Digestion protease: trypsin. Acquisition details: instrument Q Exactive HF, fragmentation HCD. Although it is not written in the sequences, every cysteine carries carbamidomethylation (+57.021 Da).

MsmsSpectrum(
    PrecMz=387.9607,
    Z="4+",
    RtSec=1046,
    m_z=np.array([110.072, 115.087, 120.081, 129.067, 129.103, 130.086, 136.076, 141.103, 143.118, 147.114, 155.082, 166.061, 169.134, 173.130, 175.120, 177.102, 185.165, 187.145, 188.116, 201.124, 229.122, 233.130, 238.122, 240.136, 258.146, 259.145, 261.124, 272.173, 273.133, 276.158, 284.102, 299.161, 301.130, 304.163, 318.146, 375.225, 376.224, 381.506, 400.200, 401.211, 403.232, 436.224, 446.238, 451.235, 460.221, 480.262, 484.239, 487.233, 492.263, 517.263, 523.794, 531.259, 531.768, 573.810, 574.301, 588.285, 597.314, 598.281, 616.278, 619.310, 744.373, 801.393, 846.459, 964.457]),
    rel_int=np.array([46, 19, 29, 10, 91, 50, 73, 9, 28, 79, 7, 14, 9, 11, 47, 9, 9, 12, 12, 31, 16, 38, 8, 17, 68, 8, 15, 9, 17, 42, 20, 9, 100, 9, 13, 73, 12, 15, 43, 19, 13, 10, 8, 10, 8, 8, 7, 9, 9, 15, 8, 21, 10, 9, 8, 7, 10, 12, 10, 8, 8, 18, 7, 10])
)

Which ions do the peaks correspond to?
147.11	y_1
276.16	y_2
375.23	y_3
188.12	y_3(2+)
403.23	y_7(2+)
301.13	b_2
400.20	b_3
487.23	b_4
616.28	b_5
744.37	b_6
531.26	b_9(2+)
129.10	y_1-H2O
130.09	y_1-NH3
258.15	y_2-H2O
273.13	a_2
588.29	a_5
233.13	int PY-CO
261.12	int PY
318.15	int PYG
110.07	imm(H)
136.08	imm(Y)

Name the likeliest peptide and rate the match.
YHVSEKPYGIVEK
ID confidence: very high